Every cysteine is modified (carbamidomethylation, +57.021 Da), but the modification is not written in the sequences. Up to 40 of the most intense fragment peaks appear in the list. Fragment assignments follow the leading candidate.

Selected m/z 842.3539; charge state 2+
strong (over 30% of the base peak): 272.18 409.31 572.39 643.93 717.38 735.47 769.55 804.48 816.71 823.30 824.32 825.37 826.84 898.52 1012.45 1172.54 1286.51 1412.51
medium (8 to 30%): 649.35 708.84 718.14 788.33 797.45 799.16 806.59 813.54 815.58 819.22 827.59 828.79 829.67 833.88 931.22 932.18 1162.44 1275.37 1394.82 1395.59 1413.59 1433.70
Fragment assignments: 272.18 y(2) +PR | 409.31 y(3) +H | 572.39 y(4) +Y | 735.47 y(5) +Y | 898.52 y(6) +Y | 1012.45 y(7) +N | 1172.54 y(8) +C | 1286.51 y(9) +N | 643.93 y(9)^2 | 1433.70 y(10) +F | 799.16 y(11)^2 +Y | 1275.37 b(9) | 1412.51 b(10) +H | 931.22 b(7)-H2O | 932.18 b(7)-NH3 | 1395.59 b(10)-NH3 | 717.38 y(10)^2 or y(5)-H2O | 1413.59 b(10) M+1
Putative peptide: SYFNCNYYYHPR (99%)
Calculated mass: 1682.6936 Da
Precursor mass error: -0.2 ppm
Cleavages seen: 10 of 11
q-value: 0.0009
Organism: Saccharomyces cerevisiae
Measured neutral mass: 1682.693 Da

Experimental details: In terms of species, the sample is from Saccharomyces cerevisiae. Recorded for this sample: material: mother cells; treatment: alpha-factor synchronization; time: one cell cycle after G1 release; fraction: fraction 21. The digestion used trypsin. The mass spectrometer was LTQ Orbitrap. MS2 resolution: low (0.5 m/z tolerance).